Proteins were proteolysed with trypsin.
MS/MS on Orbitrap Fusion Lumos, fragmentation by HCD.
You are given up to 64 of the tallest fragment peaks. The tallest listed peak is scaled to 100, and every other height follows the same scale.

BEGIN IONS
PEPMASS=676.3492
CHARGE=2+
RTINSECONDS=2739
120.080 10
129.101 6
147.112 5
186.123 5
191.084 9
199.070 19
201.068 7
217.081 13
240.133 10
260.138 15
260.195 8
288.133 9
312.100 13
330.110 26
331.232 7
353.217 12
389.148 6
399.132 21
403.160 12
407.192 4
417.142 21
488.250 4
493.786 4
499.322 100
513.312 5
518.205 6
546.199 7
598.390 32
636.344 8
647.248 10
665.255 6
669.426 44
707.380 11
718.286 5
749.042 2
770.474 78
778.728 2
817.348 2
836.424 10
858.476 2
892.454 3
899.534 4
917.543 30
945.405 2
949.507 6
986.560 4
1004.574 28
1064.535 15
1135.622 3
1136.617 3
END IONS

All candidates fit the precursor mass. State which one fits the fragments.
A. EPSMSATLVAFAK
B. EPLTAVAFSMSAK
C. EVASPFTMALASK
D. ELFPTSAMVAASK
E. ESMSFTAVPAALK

E, peptide ESMSFTAVPAALK. In terms of matched b and y ions, the counts are 1 for A, 1 for B, 1 for C, 1 for D and 11 for E.

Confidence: secure, 99%
Assignments: immonium F 120.080; y1-H2O 129.101; y1 147.112; b2-H2O 199.070; b2 217.081; internal PAA 240.133; y2 260.195; b3-H2O 330.110; y3 331.232; internal PAAL 353.217; internal SFTA 407.192; b4-H2O 417.142; y10-H2O^2 493.786; y5 499.322; y6 598.390; b6-H2O 665.255; y7 669.426; y8 770.474; y9-H2O 899.534; y9 917.543; y10-H2O 986.560; y10 1004.574; y11 1135.622; y11 iso1 1136.617
Probable second peptide in the scan: TWDLEAGYIQR/2 at m/z 676.33, with b2 288.133; b3 403.160; y5 636.344; y6 707.380; y7 836.424; y8 949.507; y9 1064.535